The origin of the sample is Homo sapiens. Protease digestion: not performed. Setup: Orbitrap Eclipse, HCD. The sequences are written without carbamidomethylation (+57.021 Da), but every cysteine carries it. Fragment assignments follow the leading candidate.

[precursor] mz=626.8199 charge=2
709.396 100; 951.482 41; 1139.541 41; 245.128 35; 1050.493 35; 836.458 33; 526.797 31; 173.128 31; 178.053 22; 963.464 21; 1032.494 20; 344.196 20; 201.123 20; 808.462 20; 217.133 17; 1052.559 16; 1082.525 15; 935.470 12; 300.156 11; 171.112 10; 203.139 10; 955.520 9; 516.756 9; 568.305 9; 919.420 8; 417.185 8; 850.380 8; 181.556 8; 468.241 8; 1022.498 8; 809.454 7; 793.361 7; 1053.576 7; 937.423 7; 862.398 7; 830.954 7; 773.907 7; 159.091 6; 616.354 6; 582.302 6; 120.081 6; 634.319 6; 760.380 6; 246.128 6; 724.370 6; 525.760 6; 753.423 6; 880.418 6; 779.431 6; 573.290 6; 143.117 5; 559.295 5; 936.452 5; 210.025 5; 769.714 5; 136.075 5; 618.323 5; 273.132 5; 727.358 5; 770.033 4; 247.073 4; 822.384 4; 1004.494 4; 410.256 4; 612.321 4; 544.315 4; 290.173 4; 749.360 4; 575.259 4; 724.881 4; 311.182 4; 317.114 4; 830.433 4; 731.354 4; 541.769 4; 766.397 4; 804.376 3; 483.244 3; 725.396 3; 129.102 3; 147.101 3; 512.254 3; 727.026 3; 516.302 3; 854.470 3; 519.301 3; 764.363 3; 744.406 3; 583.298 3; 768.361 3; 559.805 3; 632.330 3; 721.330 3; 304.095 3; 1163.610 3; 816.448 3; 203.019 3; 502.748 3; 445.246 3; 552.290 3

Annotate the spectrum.
mz,ion
136.08,immonium Y
143.12,a2
171.11,b2
203.14,y2
290.17,y3
304.10,internal-GMD
417.19,b4
516.76,b10-18(2+)
525.76,b10(2+)
541.77,y10(2+)
573.29,b11-18(2+)
582.30,b11(2+)
779.43,y7
793.36,b7
822.38,a8
836.46,y8
850.38,b8
935.47,a9
951.48,y9
963.46,b9
1022.50,a10
1032.49,b10-18
1050.49,b10
1082.53,y10
1139.54,y11
1163.61,b11

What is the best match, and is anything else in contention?
LGMDGYRGISLA (99%)
Another precursor seems to contribute: SLPFVPGRVPPS (2+, m/z 626.85): b2 201.12, y3 300.16, b4 445.25, y7 709.40, y8 808.46